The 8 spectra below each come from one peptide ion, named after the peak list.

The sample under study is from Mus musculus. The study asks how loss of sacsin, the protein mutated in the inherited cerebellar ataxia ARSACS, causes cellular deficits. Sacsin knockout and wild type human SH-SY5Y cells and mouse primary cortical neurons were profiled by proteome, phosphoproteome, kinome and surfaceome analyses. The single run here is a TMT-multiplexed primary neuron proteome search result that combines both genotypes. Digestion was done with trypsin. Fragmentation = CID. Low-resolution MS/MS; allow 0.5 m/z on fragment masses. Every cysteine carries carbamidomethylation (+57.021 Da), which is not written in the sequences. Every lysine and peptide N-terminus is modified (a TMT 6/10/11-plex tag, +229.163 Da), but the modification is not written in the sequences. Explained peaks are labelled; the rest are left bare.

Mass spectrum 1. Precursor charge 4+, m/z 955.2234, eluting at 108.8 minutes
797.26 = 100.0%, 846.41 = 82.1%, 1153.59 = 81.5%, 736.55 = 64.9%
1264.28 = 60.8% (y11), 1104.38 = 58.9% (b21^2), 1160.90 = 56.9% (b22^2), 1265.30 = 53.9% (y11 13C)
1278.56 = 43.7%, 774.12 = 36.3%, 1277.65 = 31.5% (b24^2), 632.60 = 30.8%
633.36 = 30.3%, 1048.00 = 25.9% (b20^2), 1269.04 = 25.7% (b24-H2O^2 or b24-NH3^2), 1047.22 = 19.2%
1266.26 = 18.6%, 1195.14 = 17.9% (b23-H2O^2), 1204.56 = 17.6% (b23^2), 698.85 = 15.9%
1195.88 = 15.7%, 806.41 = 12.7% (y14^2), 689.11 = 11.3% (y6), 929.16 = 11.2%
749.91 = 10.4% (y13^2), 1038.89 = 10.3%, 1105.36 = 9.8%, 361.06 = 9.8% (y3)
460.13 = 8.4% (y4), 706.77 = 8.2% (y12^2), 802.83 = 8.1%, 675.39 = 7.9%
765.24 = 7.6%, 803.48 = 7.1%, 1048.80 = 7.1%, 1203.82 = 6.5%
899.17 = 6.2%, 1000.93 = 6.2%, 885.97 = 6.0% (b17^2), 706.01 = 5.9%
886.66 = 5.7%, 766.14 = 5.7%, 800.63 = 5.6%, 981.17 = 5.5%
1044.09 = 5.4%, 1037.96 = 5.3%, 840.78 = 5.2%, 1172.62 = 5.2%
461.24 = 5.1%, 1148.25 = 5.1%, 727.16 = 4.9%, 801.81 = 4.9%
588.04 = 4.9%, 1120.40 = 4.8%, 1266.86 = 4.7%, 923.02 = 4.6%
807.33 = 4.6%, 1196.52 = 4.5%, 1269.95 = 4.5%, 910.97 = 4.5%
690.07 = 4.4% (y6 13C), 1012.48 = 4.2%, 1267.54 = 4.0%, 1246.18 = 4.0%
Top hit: VTAGDSEVEAAAQAAGIHDAILSFPEGYETQVGER
Est. probability: 90%

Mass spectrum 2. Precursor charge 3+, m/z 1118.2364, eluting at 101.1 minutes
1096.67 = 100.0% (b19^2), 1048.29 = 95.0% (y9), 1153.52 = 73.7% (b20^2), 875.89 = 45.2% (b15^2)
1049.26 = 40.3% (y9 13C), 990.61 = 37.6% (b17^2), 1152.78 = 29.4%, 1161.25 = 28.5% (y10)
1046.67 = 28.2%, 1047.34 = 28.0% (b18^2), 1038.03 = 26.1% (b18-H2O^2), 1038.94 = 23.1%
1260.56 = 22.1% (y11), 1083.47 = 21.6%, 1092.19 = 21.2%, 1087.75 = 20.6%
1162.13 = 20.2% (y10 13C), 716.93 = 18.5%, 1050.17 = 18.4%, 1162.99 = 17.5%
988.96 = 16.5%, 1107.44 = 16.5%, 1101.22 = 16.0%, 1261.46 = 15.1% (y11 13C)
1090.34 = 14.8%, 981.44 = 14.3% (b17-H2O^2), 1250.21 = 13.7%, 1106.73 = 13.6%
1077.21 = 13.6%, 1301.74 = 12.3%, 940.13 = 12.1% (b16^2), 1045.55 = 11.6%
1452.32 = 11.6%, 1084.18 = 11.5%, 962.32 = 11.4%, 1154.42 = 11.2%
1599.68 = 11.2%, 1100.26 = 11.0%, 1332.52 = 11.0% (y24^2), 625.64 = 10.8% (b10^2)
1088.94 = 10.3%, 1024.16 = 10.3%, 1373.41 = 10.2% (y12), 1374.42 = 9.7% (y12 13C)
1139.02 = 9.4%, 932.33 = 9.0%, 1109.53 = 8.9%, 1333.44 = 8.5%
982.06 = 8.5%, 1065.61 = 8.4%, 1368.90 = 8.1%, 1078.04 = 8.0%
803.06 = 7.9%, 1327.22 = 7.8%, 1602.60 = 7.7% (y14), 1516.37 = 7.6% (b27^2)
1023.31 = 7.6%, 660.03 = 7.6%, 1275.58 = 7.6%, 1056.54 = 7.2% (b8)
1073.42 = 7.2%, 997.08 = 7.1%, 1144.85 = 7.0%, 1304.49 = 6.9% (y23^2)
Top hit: GTGMIGYFGHSLGQDQTIVLPAQGMIEFR
Est. probability: 90%

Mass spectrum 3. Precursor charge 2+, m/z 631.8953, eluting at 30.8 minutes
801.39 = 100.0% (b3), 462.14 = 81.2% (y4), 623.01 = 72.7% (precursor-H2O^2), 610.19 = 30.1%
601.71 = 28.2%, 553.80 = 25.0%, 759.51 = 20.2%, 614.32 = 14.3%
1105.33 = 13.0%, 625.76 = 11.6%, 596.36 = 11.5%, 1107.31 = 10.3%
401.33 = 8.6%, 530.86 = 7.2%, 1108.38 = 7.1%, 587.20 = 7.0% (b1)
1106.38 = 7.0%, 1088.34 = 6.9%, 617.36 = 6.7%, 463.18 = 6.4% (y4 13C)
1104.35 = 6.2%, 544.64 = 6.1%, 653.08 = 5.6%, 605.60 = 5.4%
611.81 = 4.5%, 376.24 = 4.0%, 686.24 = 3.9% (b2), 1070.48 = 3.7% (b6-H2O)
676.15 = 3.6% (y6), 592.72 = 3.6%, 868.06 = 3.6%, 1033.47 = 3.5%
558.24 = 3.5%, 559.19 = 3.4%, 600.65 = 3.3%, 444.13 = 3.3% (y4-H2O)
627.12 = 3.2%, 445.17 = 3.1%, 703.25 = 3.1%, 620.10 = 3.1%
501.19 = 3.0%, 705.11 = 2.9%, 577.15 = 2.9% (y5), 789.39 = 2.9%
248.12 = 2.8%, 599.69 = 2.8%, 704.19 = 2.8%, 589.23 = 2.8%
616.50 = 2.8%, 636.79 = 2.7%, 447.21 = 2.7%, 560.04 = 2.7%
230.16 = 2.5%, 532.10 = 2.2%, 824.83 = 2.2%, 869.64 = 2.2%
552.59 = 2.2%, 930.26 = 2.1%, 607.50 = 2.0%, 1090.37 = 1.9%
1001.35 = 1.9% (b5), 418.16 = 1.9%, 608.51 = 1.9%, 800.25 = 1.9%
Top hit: KVDVTSR
Est. probability: 95%

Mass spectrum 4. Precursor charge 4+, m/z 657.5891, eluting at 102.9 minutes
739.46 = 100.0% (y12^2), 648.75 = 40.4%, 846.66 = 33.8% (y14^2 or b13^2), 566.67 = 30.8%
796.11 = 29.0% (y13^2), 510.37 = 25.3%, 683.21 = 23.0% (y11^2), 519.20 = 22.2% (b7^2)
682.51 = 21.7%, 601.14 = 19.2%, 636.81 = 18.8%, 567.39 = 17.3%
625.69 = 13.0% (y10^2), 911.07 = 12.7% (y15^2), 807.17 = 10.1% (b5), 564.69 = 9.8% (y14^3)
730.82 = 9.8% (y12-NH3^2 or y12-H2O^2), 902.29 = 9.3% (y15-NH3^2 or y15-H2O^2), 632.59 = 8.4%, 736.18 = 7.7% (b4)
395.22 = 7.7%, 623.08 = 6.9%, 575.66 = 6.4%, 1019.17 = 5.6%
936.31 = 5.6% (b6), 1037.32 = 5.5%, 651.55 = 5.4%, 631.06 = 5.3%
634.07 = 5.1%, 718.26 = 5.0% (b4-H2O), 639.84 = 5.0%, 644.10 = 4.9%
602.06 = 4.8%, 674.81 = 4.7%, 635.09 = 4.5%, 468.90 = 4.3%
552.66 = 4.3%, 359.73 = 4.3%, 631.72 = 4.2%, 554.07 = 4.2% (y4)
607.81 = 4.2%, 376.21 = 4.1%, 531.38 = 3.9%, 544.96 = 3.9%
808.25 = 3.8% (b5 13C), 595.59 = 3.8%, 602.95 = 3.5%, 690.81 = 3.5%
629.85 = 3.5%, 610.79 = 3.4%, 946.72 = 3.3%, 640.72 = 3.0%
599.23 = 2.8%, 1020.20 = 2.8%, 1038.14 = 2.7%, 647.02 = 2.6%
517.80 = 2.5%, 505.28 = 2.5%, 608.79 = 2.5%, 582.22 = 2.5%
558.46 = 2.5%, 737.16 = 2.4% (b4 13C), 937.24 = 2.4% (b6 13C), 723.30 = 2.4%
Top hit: EFETAETLLNSEVHMLLEHR
Est. probability: 99%

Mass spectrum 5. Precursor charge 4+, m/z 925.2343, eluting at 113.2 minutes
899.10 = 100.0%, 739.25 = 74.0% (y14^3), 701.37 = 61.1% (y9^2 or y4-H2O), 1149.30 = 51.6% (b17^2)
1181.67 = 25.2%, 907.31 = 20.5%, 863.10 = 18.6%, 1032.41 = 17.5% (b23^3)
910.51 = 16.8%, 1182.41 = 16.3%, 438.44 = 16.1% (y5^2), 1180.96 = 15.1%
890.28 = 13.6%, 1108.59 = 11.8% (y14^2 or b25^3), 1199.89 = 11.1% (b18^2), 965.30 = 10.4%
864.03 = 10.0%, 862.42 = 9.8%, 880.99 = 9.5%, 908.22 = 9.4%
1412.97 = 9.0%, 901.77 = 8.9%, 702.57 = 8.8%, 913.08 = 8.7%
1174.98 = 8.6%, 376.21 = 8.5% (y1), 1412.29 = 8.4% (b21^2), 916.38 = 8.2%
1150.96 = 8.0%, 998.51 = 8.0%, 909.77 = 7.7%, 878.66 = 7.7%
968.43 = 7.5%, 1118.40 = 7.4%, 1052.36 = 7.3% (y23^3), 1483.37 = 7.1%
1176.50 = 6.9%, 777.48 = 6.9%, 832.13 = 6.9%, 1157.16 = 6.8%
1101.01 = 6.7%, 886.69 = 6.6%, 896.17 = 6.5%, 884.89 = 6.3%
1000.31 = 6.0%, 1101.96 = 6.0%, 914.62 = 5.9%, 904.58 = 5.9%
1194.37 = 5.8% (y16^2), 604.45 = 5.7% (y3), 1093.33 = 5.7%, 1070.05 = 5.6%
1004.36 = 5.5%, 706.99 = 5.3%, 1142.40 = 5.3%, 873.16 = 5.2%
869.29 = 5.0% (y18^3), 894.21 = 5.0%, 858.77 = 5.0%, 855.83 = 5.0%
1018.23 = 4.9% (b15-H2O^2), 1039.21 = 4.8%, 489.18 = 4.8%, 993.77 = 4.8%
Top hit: NSIYSGLEAFGDVKLEDTYFDRDVEK
Est. probability: 98%

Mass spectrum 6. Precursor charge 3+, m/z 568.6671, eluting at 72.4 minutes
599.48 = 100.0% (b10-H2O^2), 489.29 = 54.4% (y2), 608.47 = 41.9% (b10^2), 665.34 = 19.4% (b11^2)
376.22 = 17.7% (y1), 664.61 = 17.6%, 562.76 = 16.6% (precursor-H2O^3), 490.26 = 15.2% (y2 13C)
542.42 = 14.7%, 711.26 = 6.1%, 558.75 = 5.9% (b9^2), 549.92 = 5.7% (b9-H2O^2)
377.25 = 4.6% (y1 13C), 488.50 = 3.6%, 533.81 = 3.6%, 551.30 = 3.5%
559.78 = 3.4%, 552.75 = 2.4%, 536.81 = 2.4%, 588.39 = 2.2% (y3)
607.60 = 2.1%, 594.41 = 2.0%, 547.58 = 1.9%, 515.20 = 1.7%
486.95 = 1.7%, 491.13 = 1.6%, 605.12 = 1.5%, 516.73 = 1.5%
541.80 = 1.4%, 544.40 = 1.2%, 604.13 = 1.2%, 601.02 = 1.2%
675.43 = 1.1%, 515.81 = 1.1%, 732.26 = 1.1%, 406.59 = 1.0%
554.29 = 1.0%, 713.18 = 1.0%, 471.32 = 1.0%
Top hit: VGQAQVCGSVLK
Est. probability: 99%

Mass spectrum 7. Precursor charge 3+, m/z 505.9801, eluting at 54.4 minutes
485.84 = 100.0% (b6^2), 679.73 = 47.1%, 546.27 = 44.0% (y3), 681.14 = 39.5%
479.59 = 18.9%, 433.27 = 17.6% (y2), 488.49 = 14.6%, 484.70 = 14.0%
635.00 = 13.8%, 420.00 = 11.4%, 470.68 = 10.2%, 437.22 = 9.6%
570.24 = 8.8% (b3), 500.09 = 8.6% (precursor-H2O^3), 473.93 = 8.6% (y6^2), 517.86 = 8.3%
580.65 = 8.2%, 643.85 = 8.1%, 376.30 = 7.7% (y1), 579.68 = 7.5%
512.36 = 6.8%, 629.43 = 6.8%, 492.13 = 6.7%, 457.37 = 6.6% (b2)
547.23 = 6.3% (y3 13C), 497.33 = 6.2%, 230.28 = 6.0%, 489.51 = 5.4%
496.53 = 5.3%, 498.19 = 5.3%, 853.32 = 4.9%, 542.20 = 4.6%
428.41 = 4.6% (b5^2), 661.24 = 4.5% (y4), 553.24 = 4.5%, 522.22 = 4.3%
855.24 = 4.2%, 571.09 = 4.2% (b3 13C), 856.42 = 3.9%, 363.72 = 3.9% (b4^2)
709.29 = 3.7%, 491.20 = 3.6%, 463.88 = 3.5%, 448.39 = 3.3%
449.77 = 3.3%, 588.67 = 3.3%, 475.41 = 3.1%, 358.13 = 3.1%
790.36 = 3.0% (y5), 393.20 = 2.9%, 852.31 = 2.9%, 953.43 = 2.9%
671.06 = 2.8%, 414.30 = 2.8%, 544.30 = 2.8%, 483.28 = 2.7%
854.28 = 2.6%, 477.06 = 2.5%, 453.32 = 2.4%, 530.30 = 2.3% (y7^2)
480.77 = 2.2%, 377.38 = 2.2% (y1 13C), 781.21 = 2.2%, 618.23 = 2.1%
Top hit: QVIREDLGK
Est. probability: 99%

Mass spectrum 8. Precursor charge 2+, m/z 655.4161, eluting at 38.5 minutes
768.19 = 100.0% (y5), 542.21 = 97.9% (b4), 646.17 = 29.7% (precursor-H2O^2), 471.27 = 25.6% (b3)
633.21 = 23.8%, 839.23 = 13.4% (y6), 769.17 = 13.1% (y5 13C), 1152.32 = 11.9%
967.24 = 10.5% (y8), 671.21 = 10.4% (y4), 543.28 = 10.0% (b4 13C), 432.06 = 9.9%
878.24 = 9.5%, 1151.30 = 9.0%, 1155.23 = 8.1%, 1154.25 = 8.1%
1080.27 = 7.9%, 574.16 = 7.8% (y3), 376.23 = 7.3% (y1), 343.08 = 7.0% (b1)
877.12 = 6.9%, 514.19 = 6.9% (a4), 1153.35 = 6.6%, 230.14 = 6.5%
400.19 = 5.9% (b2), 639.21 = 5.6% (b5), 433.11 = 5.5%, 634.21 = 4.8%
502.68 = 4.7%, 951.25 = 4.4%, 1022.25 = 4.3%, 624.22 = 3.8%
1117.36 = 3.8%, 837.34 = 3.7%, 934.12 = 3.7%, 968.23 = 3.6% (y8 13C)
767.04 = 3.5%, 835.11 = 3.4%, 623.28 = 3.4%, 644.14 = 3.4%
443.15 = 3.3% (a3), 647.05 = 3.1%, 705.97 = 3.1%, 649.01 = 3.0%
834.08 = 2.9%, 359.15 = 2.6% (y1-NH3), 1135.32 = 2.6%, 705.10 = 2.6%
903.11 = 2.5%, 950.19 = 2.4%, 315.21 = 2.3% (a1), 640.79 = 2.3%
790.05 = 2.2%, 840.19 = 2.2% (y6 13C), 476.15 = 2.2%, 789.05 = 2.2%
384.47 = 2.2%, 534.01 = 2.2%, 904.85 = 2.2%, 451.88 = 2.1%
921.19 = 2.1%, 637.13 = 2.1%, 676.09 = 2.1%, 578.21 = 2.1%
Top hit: LGAAPPPTK
Est. probability: 99%